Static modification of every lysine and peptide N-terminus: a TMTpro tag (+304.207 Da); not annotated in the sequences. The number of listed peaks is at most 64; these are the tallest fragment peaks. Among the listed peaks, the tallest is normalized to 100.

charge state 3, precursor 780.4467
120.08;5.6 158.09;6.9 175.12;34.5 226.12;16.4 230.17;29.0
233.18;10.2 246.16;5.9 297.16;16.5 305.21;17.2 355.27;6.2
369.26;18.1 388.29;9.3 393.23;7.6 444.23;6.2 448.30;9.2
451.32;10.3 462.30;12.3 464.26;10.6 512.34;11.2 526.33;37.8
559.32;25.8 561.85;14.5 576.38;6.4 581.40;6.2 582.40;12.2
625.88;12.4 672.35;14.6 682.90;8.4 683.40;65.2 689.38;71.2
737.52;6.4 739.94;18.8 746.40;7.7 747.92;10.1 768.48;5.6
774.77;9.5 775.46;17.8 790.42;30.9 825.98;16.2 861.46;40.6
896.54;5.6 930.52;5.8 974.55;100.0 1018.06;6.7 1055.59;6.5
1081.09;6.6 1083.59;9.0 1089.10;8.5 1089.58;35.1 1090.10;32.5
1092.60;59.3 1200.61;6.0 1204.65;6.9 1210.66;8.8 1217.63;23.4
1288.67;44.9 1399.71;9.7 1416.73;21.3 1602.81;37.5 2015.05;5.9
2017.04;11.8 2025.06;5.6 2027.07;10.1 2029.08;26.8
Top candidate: KWQAQDLATPQAFAR
Estimated confidence: secure
Modifications: only the fixed ones; Formula: C94[13C]14H169N25[15N]4O28; Bond coverage: 13 of 14; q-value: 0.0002; Protein match: NAD-dependent protein deacylase sirtuin-5, mitochondrial (Sirt5, Q8K2C6); Taxon: Mus musculus
Explained peaks: y1 at 175.12, y2 at 246.16, y3 at 393.23, y4 at 464.26, y6 at 689.38, y7 at 790.42, y8 at 861.46, y9 at 974.55, y10 at 1089.58, y11 at 1217.63, y12 at 1288.67, y13 at 1416.73, y14 at 1602.81, b1 at 737.52, b1++ at 369.26, b2++ at 462.30, b3++ at 526.33, b4++ at 561.85, b5++ at 625.88, b6++ at 683.40, b7++ at 739.94, b8++ at 775.46, b9++ at 825.98, y1-NH3 at 158.09, y6-NH3 at 672.35, y11-NH3 at 1200.61, y13-NH3 at 1399.71, parent-NH3+++ at 774.77, int(PQ) at 226.12, int(PQA) at 297.16, int(PQAF) at 444.23, Imm-F at 120.08, cleaved tag at 305.21

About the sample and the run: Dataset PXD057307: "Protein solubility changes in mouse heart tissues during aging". Organism(s): Mus musculus. Tissue fractions run on short SDS gels, in-gel trypsin digestion, 18-plex TMT labeling, pooled, basic pH reverse phase fractionation, nano C18 90 min gradient, Q Exactive HF data-dependent acquisition with HCD. Digest: trypsin. The peptide ions were fragmented by HCD; the mass spectrometer was Q Exactive HF.